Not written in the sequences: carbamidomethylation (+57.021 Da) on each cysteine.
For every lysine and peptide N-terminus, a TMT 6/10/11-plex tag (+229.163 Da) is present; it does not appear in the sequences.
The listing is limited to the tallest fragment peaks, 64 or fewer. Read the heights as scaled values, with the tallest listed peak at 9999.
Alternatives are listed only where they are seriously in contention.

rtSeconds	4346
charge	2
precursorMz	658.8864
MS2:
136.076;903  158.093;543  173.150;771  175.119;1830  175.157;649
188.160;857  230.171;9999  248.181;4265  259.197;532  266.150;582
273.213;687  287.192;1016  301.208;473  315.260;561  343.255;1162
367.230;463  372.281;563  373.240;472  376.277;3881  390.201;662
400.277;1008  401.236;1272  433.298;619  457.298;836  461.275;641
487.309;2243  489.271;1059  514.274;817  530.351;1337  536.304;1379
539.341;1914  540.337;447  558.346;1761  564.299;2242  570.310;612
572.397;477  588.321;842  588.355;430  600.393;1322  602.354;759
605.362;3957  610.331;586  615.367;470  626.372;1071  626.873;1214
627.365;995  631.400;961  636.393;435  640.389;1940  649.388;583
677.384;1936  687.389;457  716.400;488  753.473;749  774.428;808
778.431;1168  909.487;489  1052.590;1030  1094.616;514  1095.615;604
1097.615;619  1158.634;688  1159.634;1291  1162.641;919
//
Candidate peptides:
1. GNYITYK [99%]
Modified residues: only the fixed ones; Formula: C56[13C]8H99N11[15N]2O16; Explained intensity: 39%; Protein's organism: Mus musculus; Observed mass: 1315.758 Da; Stretches of unproven order: none
Labelled peaks: 230.171 intact tag, 376.277 y1, 564.299 b3, 640.389 y3, 677.384 b4, 539.341 y2, 536.304 a3, 401.236 b2, 778.431 b5, 287.192 b1, 136.076 Y immonium, 753.473 y4, 649.388 a4, 259.197 a1, 373.240 a2

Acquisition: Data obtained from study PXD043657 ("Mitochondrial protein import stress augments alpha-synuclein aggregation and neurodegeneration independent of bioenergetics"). The sample originates from Mus musculus. Enzyme used for proteolysis: trypsin. MS used: Orbitrap Fusion Lumos.